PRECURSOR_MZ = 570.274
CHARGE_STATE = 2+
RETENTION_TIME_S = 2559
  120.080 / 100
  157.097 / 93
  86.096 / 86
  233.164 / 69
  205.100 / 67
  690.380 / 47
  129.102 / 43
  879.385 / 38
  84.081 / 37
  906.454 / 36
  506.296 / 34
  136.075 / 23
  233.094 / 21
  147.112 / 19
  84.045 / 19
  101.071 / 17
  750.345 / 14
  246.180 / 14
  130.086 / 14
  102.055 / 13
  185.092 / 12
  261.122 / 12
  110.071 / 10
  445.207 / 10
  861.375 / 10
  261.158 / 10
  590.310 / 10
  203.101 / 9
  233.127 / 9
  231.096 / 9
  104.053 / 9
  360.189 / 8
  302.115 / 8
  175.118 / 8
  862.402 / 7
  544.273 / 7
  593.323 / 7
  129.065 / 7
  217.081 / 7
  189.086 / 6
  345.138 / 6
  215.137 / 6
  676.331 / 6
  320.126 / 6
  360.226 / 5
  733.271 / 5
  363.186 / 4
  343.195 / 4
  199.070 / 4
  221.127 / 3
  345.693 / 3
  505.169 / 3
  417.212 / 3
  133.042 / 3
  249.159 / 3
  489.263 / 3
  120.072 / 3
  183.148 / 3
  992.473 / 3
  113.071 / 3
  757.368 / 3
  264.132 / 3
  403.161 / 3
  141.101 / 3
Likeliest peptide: FIEC(cam)TENVK - 0.99
Formula: C49H78N12O17S; Cleavages seen: 8 of 8; From protein: Coatomer subunit beta (MEDL_36362, A0A8S3SQH0); Residues: 591-599; Protein's organism: Mytilus edulis
Assignments: 147.112 [y1]; 246.180 [y2]; 360.226 [y3]; 489.263 [y4]; 590.310 [y5]; 750.345 [y6]; 879.385 [y7]; 992.473 [y8]; 261.158 [b2]; 129.102 [y1-H2O]; 130.086 [y1-NH3]; 343.195 [y3-NH3]; 861.375 [y7-H2O]; 233.164 [a2]; 345.138 [int(TEN)]; 403.161 [int(IEC(cam))]; 505.169 [int(C(cam)TEN)]; 84.045 [imm. E-H2O]; 84.081 [imm. K-NH3]; 86.096 [imm. L/I]; 102.055 [imm. E]; 120.080 [imm. F]; 133.042 [imm. C(cam)]

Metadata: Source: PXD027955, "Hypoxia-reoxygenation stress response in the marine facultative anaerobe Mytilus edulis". The biological source of the sample is Mytilus edulis. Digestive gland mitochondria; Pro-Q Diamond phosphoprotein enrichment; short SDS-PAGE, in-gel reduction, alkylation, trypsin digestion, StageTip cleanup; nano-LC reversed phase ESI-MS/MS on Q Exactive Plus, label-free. Sample details: material: digestive gland mitochondria; extract: phosphoprotein enrichment; treatment: normoxic control. Enzymatic digestion was performed using trypsin.